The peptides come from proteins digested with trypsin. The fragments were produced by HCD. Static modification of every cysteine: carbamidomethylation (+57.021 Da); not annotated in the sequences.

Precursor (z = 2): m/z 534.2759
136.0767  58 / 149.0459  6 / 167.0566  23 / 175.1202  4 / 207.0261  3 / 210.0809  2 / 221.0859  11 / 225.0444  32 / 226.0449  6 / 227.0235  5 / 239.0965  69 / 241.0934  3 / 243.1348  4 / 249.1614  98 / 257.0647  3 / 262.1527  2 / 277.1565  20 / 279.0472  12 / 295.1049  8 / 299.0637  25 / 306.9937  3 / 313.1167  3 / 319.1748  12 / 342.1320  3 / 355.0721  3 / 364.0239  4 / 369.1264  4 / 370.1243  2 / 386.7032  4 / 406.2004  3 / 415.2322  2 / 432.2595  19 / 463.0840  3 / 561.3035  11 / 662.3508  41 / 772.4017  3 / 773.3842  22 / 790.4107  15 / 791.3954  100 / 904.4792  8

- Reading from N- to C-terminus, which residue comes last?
  R (arginine).

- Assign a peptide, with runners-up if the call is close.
  YIQ(deam)TELGSR
Confidence: 99%

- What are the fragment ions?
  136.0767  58 [imm. Y] / 149.0459  6 [?] / 167.0566  23 [?] / 175.1202  4 [y1] / 207.0261  3 [?] / 210.0809  2 [?] / 221.0859  11 [?] / 225.0444  32 [?] / 226.0449  6 [?] / 227.0235  5 [?] / 239.0965  69 [?] / 241.0934  3 [?] / 243.1348  4 [int. IQ(deam)] / 249.1614  98 [a2] / 257.0647  3 [?] / 262.1527  2 [y2] / 277.1565  20 [b2] / 279.0472  12 [?] / 295.1049  8 [?] / 299.0637  25 [?] / 306.9937  3 [?] / 313.1167  3 [?] / 319.1748  12 [y3] / 342.1320  3 [?] / 355.0721  3 [?] / 364.0239  4 [?] / 369.1264  4 [?] / 370.1243  2 [?] / 386.7032  4 [?] / 406.2004  3 [b3] / 415.2322  2 [y4-NH3] / 432.2595  19 [y4] / 463.0840  3 [?] / 561.3035  11 [y5] / 662.3508  41 [y6] / 772.4017  3 [?] / 773.3842  22 [y7-H2O] / 790.4107  15 [?] / 791.3954  100 [y7] / 904.4792  8 [y8]

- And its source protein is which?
  Chondroitin sulfate glucuronyltransferase (CHPF2, Q9P2E5), residues 91 to 99.

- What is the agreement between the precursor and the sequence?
  Calculated m/z 534.2720 implies an error of +7.3 ppm.